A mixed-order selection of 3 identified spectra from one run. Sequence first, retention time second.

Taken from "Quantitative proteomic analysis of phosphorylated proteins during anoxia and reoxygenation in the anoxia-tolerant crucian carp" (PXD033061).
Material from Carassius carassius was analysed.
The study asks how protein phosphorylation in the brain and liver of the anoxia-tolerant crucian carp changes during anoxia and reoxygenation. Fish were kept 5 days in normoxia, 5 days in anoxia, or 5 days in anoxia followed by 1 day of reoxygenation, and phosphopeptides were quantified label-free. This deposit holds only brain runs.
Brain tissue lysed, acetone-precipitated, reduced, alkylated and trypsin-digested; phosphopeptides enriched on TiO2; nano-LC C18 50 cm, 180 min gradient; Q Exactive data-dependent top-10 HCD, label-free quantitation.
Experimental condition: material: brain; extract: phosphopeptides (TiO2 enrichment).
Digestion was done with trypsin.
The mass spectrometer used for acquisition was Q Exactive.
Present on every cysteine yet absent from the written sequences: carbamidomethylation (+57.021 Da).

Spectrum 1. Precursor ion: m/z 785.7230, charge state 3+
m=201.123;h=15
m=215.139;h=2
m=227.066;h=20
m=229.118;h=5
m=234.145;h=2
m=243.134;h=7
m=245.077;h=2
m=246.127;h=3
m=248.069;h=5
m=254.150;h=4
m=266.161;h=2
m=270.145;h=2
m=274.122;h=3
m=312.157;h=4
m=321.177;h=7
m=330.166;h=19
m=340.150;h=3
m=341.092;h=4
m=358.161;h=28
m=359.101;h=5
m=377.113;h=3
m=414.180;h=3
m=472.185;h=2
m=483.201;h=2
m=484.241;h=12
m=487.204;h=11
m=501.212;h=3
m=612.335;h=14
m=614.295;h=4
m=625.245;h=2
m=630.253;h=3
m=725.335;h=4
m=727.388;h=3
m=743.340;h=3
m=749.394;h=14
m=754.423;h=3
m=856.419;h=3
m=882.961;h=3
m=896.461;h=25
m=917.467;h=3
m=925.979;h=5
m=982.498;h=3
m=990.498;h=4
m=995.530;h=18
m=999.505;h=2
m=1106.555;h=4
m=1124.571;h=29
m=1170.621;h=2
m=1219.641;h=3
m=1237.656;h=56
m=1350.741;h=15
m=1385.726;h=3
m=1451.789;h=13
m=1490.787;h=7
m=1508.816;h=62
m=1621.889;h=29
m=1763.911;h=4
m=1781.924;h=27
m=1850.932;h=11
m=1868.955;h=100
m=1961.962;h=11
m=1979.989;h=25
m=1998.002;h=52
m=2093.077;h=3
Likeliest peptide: (ac)-SDLESCLGTIIEVFHKYSSK
How sure: 99%
Interpreted peaks:
- y16, 1868.955
- y13, 1508.816
- y10, 1237.656
- y17, 1998.002
- y14, 1621.889
- y9, 1124.571
- b3, 358.161
- y15, 1781.924
- y7, 896.461
- y17-H2O, 1979.989
- b2-H2O, 227.066
- a3, 330.166
- y8, 995.530
- y11, 1350.741
- int(DL-CO), 201.123
- y6, 749.394
- y5, 612.335
- y12, 1451.789
- y4, 484.241
- b4, 487.204
- y16-H2O, 1850.932
- y13-H2O, 1490.787
- int(LE), 243.134
- y3, 321.177
- y16-H2O 2+, 925.979
- int(SC), 248.069
- int(ESC-H2O), 359.101
- int(DL), 229.118
- y9-H2O, 1106.555
- y15-H2O, 1763.911
- y17-H2O 2+, 990.498
- int(CL-CO), 246.127
- b3-H2O, 340.150
- y15-NH3 2+, 882.961
- int(CL), 274.122
- int(ESC), 377.113
- y18-H2O, 2093.077
- y10-H2O, 1219.641
- int(TI), 215.139
- y2, 234.145
- y17 2+, 999.505
- int(HK), 266.161
- b2, 245.077
Eluted at 165.6 min

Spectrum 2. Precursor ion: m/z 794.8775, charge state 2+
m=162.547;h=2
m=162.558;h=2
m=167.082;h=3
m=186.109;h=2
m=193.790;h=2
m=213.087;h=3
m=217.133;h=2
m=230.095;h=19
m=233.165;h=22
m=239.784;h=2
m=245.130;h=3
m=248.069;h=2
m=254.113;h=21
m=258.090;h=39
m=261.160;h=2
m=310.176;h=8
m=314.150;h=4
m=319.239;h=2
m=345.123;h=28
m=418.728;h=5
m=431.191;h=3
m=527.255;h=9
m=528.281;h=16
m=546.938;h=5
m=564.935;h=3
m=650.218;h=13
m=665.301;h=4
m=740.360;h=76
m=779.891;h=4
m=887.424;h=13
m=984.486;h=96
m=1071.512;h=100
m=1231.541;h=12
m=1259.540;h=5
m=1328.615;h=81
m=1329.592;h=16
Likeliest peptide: FIPCSPFPDFAYK
How sure: 99%
Interpreted peaks:
- y9, 1071.512
- y8, 984.486
- y6, 740.360
- int(PC), 258.090
- int(PCS), 345.123
- a2, 233.165
- int(PC-CO), 230.095
- y4, 528.281
- y7, 887.424
- y10, 1231.541
- y9-H2O 2+, 527.255
- y2, 310.176
- int(PF), 245.130
- int(PD), 213.087
- int(PDFA), 431.191
- int(PF-CO), 217.133
- b2, 261.160
- int(CS), 248.069
Eluted at 126.9 min

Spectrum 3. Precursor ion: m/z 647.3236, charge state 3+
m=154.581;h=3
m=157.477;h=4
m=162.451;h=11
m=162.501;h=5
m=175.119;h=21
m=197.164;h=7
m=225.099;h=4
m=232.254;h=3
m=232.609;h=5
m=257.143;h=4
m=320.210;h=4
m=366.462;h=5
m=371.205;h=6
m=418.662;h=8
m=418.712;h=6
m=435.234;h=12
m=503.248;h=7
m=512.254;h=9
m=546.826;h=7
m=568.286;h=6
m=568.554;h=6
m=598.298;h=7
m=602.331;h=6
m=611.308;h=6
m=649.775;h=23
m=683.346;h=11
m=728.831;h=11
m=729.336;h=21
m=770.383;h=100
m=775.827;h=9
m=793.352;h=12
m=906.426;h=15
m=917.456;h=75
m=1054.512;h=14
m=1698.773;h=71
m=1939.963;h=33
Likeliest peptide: KLLEGEESHFSTFPYR
How sure: 99%
Interpreted peaks:
- y6, 770.383
- y7, 917.456
- y14, 1698.773
- parent, 1939.963
- y1, 175.119
- y15 2+, 906.426
- y8, 1054.512
- y3, 435.234
- y13 2+, 793.352
- y5, 683.346
- y12 2+, 728.831
- b9 2+, 512.254
- b9-H2O 2+, 503.248
- int(SH), 225.099
Eluted at 68.8 min